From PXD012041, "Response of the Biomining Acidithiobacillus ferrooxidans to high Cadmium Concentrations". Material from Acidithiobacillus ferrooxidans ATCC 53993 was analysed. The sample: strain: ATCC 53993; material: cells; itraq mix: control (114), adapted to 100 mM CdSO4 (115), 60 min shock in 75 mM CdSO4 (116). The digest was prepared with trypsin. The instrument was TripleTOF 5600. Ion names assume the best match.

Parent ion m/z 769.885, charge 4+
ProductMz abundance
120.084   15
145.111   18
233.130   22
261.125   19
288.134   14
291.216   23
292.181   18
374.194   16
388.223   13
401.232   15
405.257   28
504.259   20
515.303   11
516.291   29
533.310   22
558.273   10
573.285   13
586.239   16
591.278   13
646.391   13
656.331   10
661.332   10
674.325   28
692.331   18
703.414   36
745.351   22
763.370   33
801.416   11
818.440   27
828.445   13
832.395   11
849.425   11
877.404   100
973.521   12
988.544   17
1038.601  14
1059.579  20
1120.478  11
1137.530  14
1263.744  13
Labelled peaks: 291.216 [y1 +K(+144.10)], 405.257 [y2 +N], 533.310 [y3 +Q], 646.391 [y4 +I], 703.414 [y5 +G], 818.440 [y6 +D], 988.544 [y8 +GL], 1059.579 [y9 +A], 292.181 [b1 +(+144.10)-F], 504.259 [b3 +PD], 591.278 [b4 +S], 692.331 [b5 +T], 763.370 [b6 +A], 877.404 [b7 +N], 1137.530 [b9 +PY], 388.223 [y2-NH3], 515.303 [y3-H2O], 516.291 [y3-NH3], 801.416 [y6-NH3], 573.285 [b4-H2O], 674.325 [b5-H2O], 745.351 [b6-H2O], 1120.478 [b9-NH3], 233.130 [internal-M(+15.99)L-CO], 261.125 [internal-M(+15.99)L], 586.239 [internal-PDSTAN], 120.084 [F immonium]
Candidate: (+144.10)-FPDSTANPYLAFSAM(+15.99)LMAGLDGIQNK(+144.10), probability 0.55 / (+144.10)-FPDSTANPYLAFSAMLM(+15.99)AGLDGIQNK(+144.10), probability 0.45
Same sequence; the site is what is uncertain.
Source protein: Glutamine synthetase (glnA, P07804); Location: 360-385; Species: Acidithiobacillus ferrooxidans; Precursor neutral mass: 3075.511 Da